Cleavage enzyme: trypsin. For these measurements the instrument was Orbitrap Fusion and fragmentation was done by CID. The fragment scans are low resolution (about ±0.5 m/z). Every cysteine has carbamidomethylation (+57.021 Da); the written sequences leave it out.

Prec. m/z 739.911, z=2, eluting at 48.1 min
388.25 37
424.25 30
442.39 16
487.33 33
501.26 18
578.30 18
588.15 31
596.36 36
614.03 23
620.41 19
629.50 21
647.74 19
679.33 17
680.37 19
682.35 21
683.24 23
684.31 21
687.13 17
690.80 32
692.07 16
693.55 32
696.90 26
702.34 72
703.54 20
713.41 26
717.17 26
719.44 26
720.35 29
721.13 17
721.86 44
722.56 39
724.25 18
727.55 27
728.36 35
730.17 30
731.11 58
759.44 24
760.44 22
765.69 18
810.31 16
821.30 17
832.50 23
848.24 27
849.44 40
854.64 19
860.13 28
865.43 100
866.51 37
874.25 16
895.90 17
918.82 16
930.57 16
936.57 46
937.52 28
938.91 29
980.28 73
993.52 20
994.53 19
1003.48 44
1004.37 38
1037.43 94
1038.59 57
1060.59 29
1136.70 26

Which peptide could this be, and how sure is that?
ALGTVTAYNTVNVR
ID confidence: 99%

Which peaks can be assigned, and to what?
y7 = 865.43, y9 = 1037.43, y6 = 702.34, p-H2O++ = 731.11, y9 isotope = 1038.59, y8 = 936.57, y7 isotope = 866.51, y3 = 388.25, b7-H2O = 596.36, y4 = 487.33, y5 = 588.15, b5-H2O = 424.25, y8 isotope = 937.52, y10 = 1136.70, b8-H2O = 759.44, y6 isotope = 703.54, b5 = 442.39